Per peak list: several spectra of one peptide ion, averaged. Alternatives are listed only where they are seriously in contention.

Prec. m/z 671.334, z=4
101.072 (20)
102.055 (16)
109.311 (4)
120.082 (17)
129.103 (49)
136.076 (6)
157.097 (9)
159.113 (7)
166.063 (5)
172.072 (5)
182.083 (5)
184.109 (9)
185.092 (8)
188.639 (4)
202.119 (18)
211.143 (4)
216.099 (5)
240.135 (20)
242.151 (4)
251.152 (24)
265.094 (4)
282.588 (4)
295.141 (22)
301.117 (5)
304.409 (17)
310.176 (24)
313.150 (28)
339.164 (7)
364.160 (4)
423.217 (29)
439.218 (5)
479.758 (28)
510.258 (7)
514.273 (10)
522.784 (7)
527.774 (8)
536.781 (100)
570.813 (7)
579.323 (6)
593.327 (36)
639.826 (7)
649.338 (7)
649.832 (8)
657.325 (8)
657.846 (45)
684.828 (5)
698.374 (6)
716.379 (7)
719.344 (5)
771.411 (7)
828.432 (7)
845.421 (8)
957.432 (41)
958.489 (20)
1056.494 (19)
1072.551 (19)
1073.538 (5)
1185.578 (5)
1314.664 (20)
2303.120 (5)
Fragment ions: 182.083 [y1], 310.176 [y2], 439.218 [y3], 510.258 [y4], 657.325 [y5], 957.432 [y8], 1056.494 [y9], 684.828 [y12++], 251.152 [b2], 716.379 [b7], 845.421 [b8], 423.217 [b8++], 958.489 [b9], 479.758 [b9++], 1072.551 [b10], 536.781 [b10++], 593.327 [b11++], 1314.664 [b12], 657.846 [b12++], 698.374 [b7-H2O], 527.774 [b10-H2O++], 649.338 [b12-NH3++], 129.103 [int(VG-CO)], 157.097 [int(VG)], 172.072 [int(GN)], 185.092 [int(PS)], 216.099 [int(SQ)], 295.141 [int(PSQ-H2O)], 301.117 [int(GNE)], 313.150 [int(PSQ)], 101.072 [immonium Q], 102.055 [immonium E], 120.082 [immonium F], 136.076 [immonium Y], 649.832 [b12-NH3++ isotope], 1073.538 [b10 isotope]
Best match: LHGAHTVELNLEPSQVGNEFAEKY
Assignment confidence: 0.99
Mods: none | Matched intensity: 79% | Backbone bonds with an ion: 14 of 23 | Protein match: NAD-dependent protein deacylase (cobB, P75960) | Order not shown by the fragments: L1-H2, G3-V7, P13-Q15, G17-E19

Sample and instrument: organism=Escherichia coli. Method used for fragmentation: HCD.